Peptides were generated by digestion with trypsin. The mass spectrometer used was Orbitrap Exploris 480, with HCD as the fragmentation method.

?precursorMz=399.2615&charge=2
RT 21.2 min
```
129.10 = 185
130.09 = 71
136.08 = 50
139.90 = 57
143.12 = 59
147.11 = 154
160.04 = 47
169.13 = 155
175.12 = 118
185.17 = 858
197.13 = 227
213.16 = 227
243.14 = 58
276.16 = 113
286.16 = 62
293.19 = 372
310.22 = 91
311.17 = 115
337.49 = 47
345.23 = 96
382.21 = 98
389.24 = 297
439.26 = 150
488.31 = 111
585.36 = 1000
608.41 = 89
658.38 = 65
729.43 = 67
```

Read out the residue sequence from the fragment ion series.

Given a precursor m/z of 399.2615 and a charge of 2+, the neutral mass equals 796.508 Da.

For the y series, read from the C-terminus and start from water plus a proton (19.018):
y1 147.11: +128.09 = K
y2 276.16: +129.05 = E
y3 389.24: +113.08 = L/I
y4 488.31: +99.07 = V
y5 585.36: +97.05 = P
Going from the last y ion to the whole peptide (MH+): 212.16 = perhaps L/I + V (order unknown)

The b-ion series, read from the N-terminus, with a start of 1.007 (one proton):
b2 213.16: +212.15 = perhaps L/I + V (order unknown)
b3 310.22: +97.06 = P

These steps get as far as <212.15>PVLEK, leaving the gaps open. L is written for L/I.

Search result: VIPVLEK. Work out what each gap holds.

VI weighs 212.152, for the gap of 212.15.
Calculated mass 796.506 Da; observed 796.508 Da.

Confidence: 98%
Assignments:
| m/z | ion |
|---|---|
| 129.10 | y(1)-H2O |
| 130.09 | y(1)-NH3 |
| 147.11 | y(1) |
| 169.13 | int PV-CO |
| 185.17 | a(2) |
| 197.13 | int PV |
| 213.16 | b(2) |
| 243.14 | int LE |
| 276.16 | y(2) |
| 293.19 | y(5)++ |
| 310.22 | b(3) |
| 389.24 | y(3) |
| 439.26 | int PVLE |
| 488.31 | y(4) |
| 585.36 | y(5) |